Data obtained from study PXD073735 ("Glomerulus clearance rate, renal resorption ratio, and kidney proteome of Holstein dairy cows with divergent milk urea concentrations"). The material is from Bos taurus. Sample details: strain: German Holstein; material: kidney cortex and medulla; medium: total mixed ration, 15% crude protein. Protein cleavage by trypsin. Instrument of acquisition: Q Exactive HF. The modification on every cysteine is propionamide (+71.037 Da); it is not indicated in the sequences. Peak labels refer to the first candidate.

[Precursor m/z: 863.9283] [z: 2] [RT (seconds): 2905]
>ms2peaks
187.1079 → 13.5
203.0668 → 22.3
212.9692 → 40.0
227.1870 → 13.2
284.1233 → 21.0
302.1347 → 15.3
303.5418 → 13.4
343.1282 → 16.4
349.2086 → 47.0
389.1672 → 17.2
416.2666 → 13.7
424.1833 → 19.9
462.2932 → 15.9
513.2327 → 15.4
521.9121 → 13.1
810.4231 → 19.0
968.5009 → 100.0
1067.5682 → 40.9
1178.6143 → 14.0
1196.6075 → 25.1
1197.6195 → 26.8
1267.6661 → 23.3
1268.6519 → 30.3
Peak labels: 349.2086 is y3+ +TTK; 462.2932 is y4+ +I; 810.4231 is y7+ +GQY; 968.5009 is y9+ +GT; 1067.5682 is y10+ +V; 1196.6075 is y11+ +E; 1267.6661 is y12+ +A; 203.0668 is b2+ +DS; 302.1347 is b3+ +V; 389.1672 is b4+ +S; 1178.6143 is y11-H2O+; 284.1233 is b3-H2O+; 513.2327 is b6-H2O+; 187.1079 is internal SV; 1197.6195 is y11+ isotope
Leading candidate: DSVSAAEVGTGQYITTK
Estimated probability: 99%
Competing matches: n/a
Modifications: none
Molecular formula: C73H119N19O29
Mass error: -0.0 ppm
Intensity explained: 72%
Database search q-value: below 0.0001
Protein match: Protein 4.1 (EPB41L3, A0AAA9THS7)
Location: 483-499
Order not fixed by the main ion series: D1-S2, G9-T10, G11-Y13, T15-K17